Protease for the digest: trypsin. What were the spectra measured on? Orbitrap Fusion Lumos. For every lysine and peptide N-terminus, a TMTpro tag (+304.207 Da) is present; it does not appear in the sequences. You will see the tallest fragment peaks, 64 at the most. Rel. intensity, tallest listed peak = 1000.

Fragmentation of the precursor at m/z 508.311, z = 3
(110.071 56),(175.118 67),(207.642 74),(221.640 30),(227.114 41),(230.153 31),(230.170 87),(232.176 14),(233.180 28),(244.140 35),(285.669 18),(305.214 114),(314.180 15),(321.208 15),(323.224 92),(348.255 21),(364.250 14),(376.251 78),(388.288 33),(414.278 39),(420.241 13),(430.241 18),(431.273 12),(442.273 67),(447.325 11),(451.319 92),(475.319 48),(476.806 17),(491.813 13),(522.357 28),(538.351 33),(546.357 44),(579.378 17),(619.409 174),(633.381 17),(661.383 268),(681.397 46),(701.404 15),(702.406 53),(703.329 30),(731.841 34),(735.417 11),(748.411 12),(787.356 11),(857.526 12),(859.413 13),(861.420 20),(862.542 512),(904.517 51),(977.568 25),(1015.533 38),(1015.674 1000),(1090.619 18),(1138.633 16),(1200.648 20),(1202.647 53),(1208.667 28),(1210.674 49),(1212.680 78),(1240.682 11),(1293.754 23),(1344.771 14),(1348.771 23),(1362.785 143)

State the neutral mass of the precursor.
From (m/z − 1.00728) × 3 we get 1521.911 Da.

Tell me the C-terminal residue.
That is lysine (K).

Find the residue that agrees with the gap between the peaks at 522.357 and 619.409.
Between the peaks lies a gap of 97.052, matching proline (P), for which the residue mass is 97.053.

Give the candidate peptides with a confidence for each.
  AVAN[Deamidated]SRPAK | firm

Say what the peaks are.
305.214 tag ion | 348.255 a1 | 376.251 b1 | 447.325 a2 | 451.319 y1 | 475.319 b2 | 522.357 y2 | 546.357 b3 | 619.409 y3 | 661.383 b4 | 748.411 b5 | 862.542 y5 | 904.517 b6 | 977.568 y6

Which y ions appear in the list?
y1, y2, y3, y5 and y6.

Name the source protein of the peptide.
Vinculin (Vcl, Q64727), residues 480 to 488.

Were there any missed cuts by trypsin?
No site was missed.

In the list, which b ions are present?
b1, b2, b3, b4, b5 and b6.